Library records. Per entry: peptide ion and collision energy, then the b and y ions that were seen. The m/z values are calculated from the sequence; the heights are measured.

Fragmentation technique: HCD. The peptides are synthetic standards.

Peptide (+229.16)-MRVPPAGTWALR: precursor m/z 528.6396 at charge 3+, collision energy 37
<peaks>
175.119; 72 y(1)
259.160; 83 b(2)²⁺
288.203; 5 y(2)
308.694; 11 b(3)²⁺
357.220; 13 b(4)²⁺
359.240; 12 y(3)
361.211; 8 b(1)
405.747; 9 b(5)²⁺
436.243; 16 y(8)²⁺
441.265; 4 b(6)²⁺
469.776; 9 b(7)²⁺
484.769; 44 y(9)²⁺
517.312; 20 b(2)
520.300; 45 b(8)²⁺
545.319; 19 y(4)
612.354; 5 y(11)²⁺
613.339; 64 b(9)²⁺
616.380; 7 b(3)
646.367; 11 y(5)
648.858; 77 b(10)²⁺
703.389; 51 y(6)
705.400; 19 b(11)²⁺
774.426; 49 y(7)
871.478; 100 y(8)
968.531; 76 y(9)
1039.592; 20 b(8)
1067.600; 12 y(10)
1225.671; 3 b(9)
1296.708; 8 b(10)
</peaks>

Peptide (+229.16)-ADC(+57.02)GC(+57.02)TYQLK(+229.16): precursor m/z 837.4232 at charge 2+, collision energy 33
<peaks>
301.207; 26 b(1)
376.276; 100 y(1)
416.234; 84 b(2)
489.360; 38 y(2)
617.418; 29 y(3)
633.286; 20 b(4)
780.482; 25 y(4)
793.317; 24 b(5)
881.529; 10 y(5)
894.365; 29 b(6)
1057.428; 30 b(7)
1098.582; 10 y(7)
1185.487; 70 b(8)
1258.612; 41 y(8)
1298.571; 38 b(9)
1373.639; 21 y(9)
</peaks>

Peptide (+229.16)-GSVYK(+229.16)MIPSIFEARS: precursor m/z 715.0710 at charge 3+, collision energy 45
<peaks>
106.050; 1 y(1)
262.151; 7 y(2)
287.192; 19 b(1)
333.188; 74 y(3)
374.224; 54 b(2)
462.231; 7 y(4)
473.292; 48 b(3)
497.310; 100 b(5)²⁺
562.831; 89 b(6)²⁺
609.299; 7 y(5)
619.373; 56 b(7)²⁺
636.355; 30 b(4)
711.415; 29 b(9)²⁺
722.383; 9 y(6)
754.429; 6 y(11)²⁺
767.957; 3 b(10)²⁺
809.415; 6 y(7)
906.468; 44 y(8)
941.531; 2 b(13)²⁺
993.613; 4 b(5)
1019.552; 8 y(9)
1124.654; 4 b(6)
1150.593; 8 y(10)
1237.738; 3 b(7)
</peaks>